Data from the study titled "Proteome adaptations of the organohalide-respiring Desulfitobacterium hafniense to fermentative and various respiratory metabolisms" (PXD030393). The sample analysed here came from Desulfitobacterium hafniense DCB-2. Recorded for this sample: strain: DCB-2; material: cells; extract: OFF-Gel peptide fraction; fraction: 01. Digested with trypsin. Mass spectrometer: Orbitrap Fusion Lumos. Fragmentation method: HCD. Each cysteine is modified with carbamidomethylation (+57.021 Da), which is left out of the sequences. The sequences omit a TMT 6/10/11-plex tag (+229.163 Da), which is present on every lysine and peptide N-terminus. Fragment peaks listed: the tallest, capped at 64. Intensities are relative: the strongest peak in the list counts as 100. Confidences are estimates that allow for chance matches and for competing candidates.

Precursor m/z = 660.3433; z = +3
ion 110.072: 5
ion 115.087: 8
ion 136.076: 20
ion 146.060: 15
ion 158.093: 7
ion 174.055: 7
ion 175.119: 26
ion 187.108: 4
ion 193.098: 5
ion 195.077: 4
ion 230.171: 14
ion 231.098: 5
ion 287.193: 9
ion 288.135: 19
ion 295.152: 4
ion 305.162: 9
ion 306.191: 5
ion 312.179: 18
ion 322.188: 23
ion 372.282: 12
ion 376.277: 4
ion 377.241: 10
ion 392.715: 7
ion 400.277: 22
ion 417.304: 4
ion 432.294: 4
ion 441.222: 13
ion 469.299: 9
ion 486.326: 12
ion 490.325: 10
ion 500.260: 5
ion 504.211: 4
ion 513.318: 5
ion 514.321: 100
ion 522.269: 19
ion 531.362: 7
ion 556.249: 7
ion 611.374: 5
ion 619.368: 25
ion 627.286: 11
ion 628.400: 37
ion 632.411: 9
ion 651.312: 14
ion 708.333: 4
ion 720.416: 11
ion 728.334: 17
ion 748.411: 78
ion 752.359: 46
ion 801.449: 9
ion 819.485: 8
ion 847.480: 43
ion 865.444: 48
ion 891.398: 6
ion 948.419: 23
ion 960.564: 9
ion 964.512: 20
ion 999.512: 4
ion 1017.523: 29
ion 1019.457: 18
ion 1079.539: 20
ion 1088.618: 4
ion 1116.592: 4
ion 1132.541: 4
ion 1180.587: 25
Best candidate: FLEEVLAGYTADEHR
Conf.: very high, 99%
Modifications: only the fixed ones | Molecular formula: C86[13C]4H136N21[15N]O28 | Calculated monoisotopic mass: 1977.9999 Da | Precursor error: +4.1 ppm | Share of listed intensity explained: 39% | Backbone bonds with an ion: 14 of 14 | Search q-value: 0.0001 | Organism: Desulfitobacterium hafniense | Measured neutral mass: 1978.008 Da | Stretches of unproven order: none
Matched peaks:
110.072 → Imm-H
136.076 → Imm-Y
158.093 → y1-NH3
175.119 → y1
230.171 → cleaved tag
295.152 → y2-NH3
312.179 → y2
377.241 → b1
441.222 → y3
490.325 → b2
556.249 → y4
619.368 → b3
627.286 → y5
720.416 → a4
728.334 → y6
748.411 → b4
819.485 → a5
847.480 → b5
891.398 → y7
948.419 → y8
960.564 → b6
1019.457 → y9
1088.618 → b8
1132.541 → y10